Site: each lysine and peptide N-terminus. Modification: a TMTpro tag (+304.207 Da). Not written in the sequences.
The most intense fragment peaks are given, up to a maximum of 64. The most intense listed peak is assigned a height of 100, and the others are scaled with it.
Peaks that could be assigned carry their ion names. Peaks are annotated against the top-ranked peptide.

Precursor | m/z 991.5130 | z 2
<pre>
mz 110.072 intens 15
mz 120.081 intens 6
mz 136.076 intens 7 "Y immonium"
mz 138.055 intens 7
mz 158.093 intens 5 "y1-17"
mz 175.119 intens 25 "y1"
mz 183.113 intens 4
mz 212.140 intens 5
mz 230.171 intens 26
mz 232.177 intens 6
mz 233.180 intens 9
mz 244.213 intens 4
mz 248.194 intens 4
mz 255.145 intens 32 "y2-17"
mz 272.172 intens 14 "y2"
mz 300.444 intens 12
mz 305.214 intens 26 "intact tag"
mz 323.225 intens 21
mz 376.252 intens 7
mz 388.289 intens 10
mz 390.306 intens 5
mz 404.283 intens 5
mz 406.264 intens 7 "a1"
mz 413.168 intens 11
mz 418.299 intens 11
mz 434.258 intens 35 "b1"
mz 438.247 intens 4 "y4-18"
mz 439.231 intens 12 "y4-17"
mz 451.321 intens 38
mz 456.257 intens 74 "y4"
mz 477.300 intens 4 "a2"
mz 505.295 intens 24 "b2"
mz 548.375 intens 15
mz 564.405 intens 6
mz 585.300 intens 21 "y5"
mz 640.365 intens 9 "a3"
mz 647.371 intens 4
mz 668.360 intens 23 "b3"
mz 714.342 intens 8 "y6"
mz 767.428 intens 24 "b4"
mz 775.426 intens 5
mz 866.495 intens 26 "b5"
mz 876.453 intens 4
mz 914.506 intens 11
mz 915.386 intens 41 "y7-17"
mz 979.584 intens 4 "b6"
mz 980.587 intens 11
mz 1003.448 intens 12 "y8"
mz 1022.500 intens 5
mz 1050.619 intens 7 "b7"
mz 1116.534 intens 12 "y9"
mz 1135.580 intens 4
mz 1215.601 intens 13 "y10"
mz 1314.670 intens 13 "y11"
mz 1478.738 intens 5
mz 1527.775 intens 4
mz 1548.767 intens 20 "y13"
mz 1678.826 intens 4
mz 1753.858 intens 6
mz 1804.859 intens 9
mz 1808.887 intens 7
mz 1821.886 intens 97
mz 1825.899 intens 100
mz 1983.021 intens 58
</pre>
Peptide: EAYVVLAW(+31.99)EEPSPR - 90%
Chemical formula: C84[13C]7H137N19[15N]2O28; Theoretical neutral mass: 1981.0117 Da; Precursor mass error: -0.2 ppm; Matched intensity: 47%; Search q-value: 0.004; From protein: Myomesin-3 (MYOM3, Q5VTT5); Location: 514-527; Protein's organism: Homo sapiens; Stretches of unproven order: P11-S12

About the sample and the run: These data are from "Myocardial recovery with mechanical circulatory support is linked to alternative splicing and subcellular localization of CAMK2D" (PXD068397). In terms of species, the sample is from Homo sapiens. Proteolysis was carried out with trypsin. Mass spectrometer: Q Exactive HF-X. Fragments with a clear isotope pattern were recalculated as singly charged ions.